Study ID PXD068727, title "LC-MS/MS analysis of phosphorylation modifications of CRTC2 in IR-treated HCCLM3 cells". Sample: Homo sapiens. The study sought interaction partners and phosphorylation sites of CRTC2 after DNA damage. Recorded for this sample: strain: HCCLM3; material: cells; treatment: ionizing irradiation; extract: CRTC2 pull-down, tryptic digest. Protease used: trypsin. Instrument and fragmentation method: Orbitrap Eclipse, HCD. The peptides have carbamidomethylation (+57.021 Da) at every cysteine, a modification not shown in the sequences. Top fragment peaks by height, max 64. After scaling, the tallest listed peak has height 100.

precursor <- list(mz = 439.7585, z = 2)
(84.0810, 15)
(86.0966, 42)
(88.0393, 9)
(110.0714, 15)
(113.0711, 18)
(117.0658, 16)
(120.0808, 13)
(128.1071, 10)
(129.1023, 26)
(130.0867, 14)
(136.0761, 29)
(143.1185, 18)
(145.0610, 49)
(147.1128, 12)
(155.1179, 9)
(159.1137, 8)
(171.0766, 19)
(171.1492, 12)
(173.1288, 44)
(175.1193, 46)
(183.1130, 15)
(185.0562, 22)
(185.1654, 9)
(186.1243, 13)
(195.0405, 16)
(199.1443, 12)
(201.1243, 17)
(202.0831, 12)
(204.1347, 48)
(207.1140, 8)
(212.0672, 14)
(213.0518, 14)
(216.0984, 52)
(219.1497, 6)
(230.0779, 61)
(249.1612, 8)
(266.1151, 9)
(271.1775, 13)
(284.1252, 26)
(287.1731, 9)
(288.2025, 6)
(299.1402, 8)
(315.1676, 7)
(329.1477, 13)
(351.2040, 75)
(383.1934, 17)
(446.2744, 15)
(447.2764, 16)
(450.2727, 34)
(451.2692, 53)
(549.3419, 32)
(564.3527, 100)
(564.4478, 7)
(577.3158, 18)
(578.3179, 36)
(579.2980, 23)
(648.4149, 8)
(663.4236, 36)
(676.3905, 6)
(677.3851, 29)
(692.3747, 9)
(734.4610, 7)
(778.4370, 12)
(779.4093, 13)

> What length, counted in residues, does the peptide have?
8 residues.

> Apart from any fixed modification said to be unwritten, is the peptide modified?
No reportable modification.

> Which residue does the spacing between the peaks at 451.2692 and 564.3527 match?
The separation is 113.0835, consistent with leucine or isoleucine (L/I) at residue mass 113.0841.

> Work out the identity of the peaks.
86.0966 [L/I immonium], 117.0658 [a2], 136.0761 [Y immonium], 145.0610 [b2], 175.1193 [y1], 216.0984 [b3], 271.1775 [y2-NH3], 287.1731 [a4], 288.2025 [y2], 315.1676 [b4], 451.2692 [y3], 564.3527 [y4], 663.4236 [y5], 734.4610 [y6]

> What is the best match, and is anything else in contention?
SGAVLYIR
Match confidence: high, 99%